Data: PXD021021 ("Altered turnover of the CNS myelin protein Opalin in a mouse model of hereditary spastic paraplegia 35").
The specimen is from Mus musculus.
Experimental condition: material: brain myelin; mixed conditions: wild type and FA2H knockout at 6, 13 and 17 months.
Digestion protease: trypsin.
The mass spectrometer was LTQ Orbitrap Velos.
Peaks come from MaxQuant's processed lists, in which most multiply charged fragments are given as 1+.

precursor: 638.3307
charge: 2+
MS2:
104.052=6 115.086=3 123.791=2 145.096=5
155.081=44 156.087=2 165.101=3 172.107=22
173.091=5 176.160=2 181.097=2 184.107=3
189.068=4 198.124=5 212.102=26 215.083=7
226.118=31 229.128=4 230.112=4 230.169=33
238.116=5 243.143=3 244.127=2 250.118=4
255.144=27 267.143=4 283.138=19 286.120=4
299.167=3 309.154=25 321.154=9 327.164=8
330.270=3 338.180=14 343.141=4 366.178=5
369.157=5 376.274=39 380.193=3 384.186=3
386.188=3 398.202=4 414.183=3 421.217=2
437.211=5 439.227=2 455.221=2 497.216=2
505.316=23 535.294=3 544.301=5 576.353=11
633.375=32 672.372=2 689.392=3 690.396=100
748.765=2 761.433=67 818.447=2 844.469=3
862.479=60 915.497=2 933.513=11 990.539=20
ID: MGPGATAGGAEK[TMT6plex] (99%)
Formula: C50[13C]4H91N14[15N]O18S
Precursor mass error: -1.8 ppm
Share of listed intensity explained: 75%
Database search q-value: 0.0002
From protein: Ras-related protein Rab-1A (Rab1a, P62821)
Position in protein: 176-187
Organism: Mus musculus
Precursor neutral mass: 1274.647 Da
Order taken from the database: M1-G2
Annotated peaks:
ion	m/z
y5	690.396
y6	761.433
y7	862.479
internal-GP	155.081
y1	376.274
intact tag	230.169
y4	633.375
internal-PGA	226.118
internal-GPG	212.102
y2	505.316
y9	990.539
internal-GPGA	283.138
y8	933.513
y3	576.353
internal-PGAT	327.164
immonium M	104.052
internal-AT-28	145.096
y10^2+	544.301
internal-AT	173.091
internal-PGATA	398.202
b2	189.068
b3	286.120
b4	343.141
internal-GAT	230.112
b5	414.183
y7-18	844.469
y10-18^2+	535.294
internal-PGATAG	455.221
b6-18	497.216
internal-ATA	244.127
y8-18	915.497